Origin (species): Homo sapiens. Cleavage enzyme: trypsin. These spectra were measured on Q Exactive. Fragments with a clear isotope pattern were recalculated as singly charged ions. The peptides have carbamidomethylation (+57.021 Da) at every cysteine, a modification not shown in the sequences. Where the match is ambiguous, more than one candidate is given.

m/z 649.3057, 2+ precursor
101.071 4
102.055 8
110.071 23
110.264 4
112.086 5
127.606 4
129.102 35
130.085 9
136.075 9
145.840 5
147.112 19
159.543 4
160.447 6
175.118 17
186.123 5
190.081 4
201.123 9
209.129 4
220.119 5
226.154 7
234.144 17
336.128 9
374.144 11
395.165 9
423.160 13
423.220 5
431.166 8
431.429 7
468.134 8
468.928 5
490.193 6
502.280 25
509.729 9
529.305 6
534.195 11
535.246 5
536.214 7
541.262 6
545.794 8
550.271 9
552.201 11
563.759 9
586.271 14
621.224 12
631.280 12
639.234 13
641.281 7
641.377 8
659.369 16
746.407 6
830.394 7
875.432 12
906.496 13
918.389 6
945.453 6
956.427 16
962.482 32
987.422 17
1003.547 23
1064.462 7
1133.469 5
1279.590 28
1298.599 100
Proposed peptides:
1. (pyro)-QSHSESPSLQSK - 0.99
Formula: C53H84N16O22 | Calculated monoisotopic mass: 1296.5946 Da | Precursor mass error: +1.7 ppm | Explained intensity: 38% | Bond coverage: 7 of 11 | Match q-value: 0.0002 | Source protein: Serine/arginine repetitive matrix protein 2 (SRRM2, Q9UQ35) | Location: 1078-1089 | Organism: Homo sapiens | Measured neutral mass: 1296.597 Da | Stretches of unproven order: Q1-S2, P7-Q10
Peak labels:
101.071 4 immonium Q
102.055 8 immonium E
110.071 23 immonium H
110.264 4 n/a
112.086 5 n/a
127.606 4 n/a
129.102 35 y1-H2O
130.085 9 y1-NH3
136.075 9 n/a
145.840 5 n/a
147.112 19 y1
159.543 4 n/a
160.447 6 n/a
175.118 17 n/a
186.123 5 n/a
190.081 4 n/a
201.123 9 n/a
209.129 4 n/a
220.119 5 n/a
226.154 7 n/a
234.144 17 y2
336.128 9 b3
374.144 11 n/a
395.165 9 a4
423.160 13 b4
423.220 5 n/a
431.166 8 n/a
431.429 7 n/a
468.134 8 n/a
468.928 5 n/a
490.193 6 n/a
502.280 25 n/a
509.729 9 n/a
529.305 6 n/a
534.195 11 b5-H2O
535.246 5 n/a
536.214 7 n/a
541.262 6 y10-H2O++
545.794 8 n/a
550.271 9 y10++
552.201 11 b5
563.759 9 n/a
586.271 14 n/a
621.224 12 b6-H2O
631.280 12 n/a
639.234 13 b6
641.281 7 n/a
641.377 8 n/a
659.369 16 y6
746.407 6 y7
830.394 7 n/a
875.432 12 n/a
906.496 13 n/a
918.389 6 b9-H2O
945.453 6 y9-NH3
956.427 16 n/a
962.482 32 y9
987.422 17 n/a
1003.547 23 n/a
1064.462 7 b10
1133.469 5 b11-H2O
1279.590 28 n/a
1298.599 100 n/a